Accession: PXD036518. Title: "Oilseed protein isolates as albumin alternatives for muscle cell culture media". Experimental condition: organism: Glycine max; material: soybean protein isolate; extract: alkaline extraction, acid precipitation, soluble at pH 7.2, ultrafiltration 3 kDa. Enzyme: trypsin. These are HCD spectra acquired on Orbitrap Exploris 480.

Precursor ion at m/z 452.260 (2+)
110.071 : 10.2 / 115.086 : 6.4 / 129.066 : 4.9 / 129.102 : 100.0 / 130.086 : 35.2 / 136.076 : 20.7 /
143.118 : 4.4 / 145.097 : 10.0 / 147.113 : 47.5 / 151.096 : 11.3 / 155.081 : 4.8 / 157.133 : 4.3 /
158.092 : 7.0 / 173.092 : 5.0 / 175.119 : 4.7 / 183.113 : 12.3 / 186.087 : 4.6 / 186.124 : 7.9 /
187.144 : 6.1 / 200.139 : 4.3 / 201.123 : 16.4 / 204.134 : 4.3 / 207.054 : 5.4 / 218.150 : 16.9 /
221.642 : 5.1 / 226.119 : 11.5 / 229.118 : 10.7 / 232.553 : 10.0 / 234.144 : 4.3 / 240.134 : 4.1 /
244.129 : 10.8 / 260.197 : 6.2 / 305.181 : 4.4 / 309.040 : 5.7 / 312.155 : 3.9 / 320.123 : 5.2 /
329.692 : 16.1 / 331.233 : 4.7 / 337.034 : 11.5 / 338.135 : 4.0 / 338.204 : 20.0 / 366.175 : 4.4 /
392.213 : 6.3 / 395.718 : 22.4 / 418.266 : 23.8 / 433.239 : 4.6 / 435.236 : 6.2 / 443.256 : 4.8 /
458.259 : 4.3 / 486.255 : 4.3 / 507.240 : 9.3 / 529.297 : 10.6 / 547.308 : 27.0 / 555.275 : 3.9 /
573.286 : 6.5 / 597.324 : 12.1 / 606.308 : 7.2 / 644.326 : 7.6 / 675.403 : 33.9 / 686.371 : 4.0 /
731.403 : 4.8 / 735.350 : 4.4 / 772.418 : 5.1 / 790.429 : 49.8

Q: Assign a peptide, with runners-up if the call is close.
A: LDKESLAK
Conf.: near certain
Also possible: none

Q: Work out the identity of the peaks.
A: y1-H2O at 129.102, y7 at 790.429, y1 at 147.113, y1-NH3 at 130.086, y6 at 675.403, y5 at 547.308, y4 at 418.266, y7++ at 395.718, y6++ at 338.204, y2 at 218.150, a2 at 201.123, y6-NH3++ at 329.692, int DK at 244.129, b2 at 229.118, y5-H2O at 529.297, b5 at 573.286, y7-H2O at 772.418, precursor-H2O++ at 443.256, y3 at 331.233, y2-H2O at 200.139, a4 at 458.259, b4 at 486.255, b6 at 686.371, b5-H2O at 555.275

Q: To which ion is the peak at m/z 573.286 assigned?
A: The identity of the m/z 573.286 peak is b5: the first 5 residues (LDKES), charge 1+.

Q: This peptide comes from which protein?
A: Trypsin inhibitor A (KTI3, P01070, Glycine max), residues 200 to 207 (not unique: other genes encoding it, 6).

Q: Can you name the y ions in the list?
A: y1, y2, y3, y4, y5, y6 and y7.